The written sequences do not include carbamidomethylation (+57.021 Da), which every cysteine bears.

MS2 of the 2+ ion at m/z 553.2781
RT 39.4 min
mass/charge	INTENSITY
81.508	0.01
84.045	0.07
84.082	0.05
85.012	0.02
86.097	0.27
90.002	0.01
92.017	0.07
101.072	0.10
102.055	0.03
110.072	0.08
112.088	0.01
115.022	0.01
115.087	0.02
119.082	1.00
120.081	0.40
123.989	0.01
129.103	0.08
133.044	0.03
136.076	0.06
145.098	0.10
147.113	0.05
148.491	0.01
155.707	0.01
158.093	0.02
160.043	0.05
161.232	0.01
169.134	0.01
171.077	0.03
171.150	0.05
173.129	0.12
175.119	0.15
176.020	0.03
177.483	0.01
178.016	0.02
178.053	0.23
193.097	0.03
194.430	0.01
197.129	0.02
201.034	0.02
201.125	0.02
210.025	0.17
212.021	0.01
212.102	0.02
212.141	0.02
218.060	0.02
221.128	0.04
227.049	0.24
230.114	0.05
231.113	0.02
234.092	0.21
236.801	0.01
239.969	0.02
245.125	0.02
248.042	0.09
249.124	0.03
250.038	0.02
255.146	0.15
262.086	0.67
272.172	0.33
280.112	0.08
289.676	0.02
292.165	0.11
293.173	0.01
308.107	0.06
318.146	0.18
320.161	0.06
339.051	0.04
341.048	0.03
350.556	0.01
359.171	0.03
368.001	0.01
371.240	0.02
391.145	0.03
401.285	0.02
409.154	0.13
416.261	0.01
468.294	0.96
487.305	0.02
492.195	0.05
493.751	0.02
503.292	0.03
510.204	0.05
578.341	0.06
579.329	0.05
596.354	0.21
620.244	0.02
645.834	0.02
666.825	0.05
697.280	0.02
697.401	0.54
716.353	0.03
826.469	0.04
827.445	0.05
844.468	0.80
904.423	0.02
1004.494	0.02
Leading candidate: TCFTQPVPR
Reliability: 99%
Formula: C48H76N14O14S
Theoretical neutral mass: 1104.5386 Da
Mass error: +2.7 ppm
Share of listed intensity explained: 58%
From protein: Methylcytosine dioxygenase TET1 (TET1, Q8NFU7)
Residues: 1745-1753
Species: Homo sapiens
Order not fixed by the main ion series: none
Matched peaks: Imm-Q-NH3 at 84.045, Imm-Q at 101.072, Imm-R-NH3 at 112.088, Imm-F at 120.081, Imm-C(cam) at 133.044, y1-NH3 at 158.093, internal PV-CO at 169.134, y1 at 175.119, internal PV at 197.129, internal TQ-H2O at 212.102, internal FT-CO at 221.128, internal TQ at 230.114, internal FT-H2O at 231.113, a2 at 234.092, internal FT at 249.124, y2-NH3 at 255.146, b2 at 262.086, y2 at 272.172, internal CF-CO at 280.112, internal CF at 308.107, y3 at 371.240, b3-H2O at 391.145, b3 at 409.154, y4 at 468.294, b4-H2O at 492.195, y8-H2O++ at 493.751, b4 at 510.204, y5-NH3 at 579.329, y5 at 596.354, y6 at 697.401, y7-NH3 at 827.445, y7 at 844.468, y8 at 1004.494

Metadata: The material is from Homo sapiens. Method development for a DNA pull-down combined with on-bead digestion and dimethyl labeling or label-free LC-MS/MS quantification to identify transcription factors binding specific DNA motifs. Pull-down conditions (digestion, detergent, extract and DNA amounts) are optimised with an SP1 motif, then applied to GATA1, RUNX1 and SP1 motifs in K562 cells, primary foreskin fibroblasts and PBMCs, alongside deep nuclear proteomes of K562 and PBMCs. Conditions of this sample: treatment: SP1 motif DNA; method: label-free; reduction/alkylation: DTT and iodoacetamide. Digestion was done with trypsin. Precursor fragmentation: HCD.